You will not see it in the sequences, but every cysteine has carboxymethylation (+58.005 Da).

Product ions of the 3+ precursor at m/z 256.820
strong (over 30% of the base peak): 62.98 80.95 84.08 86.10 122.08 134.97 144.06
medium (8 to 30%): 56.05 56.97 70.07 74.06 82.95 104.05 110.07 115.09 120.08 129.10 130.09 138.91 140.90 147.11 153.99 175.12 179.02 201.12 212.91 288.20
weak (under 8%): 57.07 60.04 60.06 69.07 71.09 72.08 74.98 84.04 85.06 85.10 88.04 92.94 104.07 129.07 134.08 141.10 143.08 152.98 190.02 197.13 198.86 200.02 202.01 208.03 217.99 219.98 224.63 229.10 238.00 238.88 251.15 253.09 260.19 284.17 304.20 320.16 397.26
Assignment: not identified
Measured neutral mass: 767.438 Da

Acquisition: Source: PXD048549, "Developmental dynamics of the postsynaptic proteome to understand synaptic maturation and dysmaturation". The study covers Callithrix jacchus and Mus musculus. The protein sample was treated with trypsin for digestion. The spectra come from Q Exactive HF-X, and fragmentation was by HCD.